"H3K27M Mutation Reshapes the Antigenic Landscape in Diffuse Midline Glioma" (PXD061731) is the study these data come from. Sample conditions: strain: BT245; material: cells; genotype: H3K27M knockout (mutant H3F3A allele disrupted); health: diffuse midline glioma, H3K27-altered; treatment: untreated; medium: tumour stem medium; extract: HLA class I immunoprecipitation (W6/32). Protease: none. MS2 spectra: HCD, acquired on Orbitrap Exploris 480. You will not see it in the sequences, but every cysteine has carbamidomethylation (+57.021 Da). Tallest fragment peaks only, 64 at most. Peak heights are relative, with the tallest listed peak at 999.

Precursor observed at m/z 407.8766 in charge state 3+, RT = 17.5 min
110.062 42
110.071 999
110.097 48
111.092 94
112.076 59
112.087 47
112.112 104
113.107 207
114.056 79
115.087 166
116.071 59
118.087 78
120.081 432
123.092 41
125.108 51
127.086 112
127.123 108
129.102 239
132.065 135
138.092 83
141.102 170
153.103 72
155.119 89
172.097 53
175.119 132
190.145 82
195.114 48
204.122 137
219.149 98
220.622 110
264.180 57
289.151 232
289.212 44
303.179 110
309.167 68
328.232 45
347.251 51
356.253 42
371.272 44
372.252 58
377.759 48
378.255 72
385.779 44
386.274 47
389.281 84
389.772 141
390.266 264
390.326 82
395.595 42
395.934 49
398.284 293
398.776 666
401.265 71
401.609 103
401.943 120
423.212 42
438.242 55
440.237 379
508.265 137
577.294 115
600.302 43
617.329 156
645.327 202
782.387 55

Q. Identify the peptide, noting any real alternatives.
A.
1. RFFGHHHQR [99%]

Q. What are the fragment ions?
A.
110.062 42 ?
110.071 999 imm(H)
110.097 48 ?
111.092 94 ?
112.076 59 ?
112.087 47 imm(R-17)
112.112 104 ?
113.107 207 ?
114.056 79 ?
115.087 166 ?
116.071 59 ?
118.087 78 ?
120.081 432 imm(F)
123.092 41 ?
125.108 51 ?
127.086 112 ?
127.123 108 ?
129.102 239 ?
132.065 135 ?
138.092 83 ?
141.102 170 ?
153.103 72 ?
155.119 89 ?
172.097 53 ?
175.119 132 y1
190.145 82 ?
195.114 48 ?
204.122 137 ?
219.149 98 ?
220.622 110 y3(2+)
264.180 57 ?
289.151 232 y4(2+)
289.212 44 ?
303.179 110 y2
309.167 68 ?
328.232 45 ?
347.251 51 ?
356.253 42 ?
371.272 44 ?
372.252 58 ?
377.759 48 ?
378.255 72 ?
385.779 44 ?
386.274 47 ?
389.281 84 ?
389.772 141 ?
390.266 264 ?
390.326 82 ?
395.595 42 ?
395.934 49 ?
398.284 293 ?
398.776 666 ?
401.265 71 ?
401.609 103 ?
401.943 120 ?
423.212 42 y3-17
438.242 55 ?
440.237 379 y3
508.265 137 b4
577.294 115 y4
600.302 43 ?
617.329 156 a5
645.327 202 b5
782.387 55 b6

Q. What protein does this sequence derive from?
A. Zinc finger MYND domain-containing protein 11 (ZMYND11, Q15326), residues 309 to 317.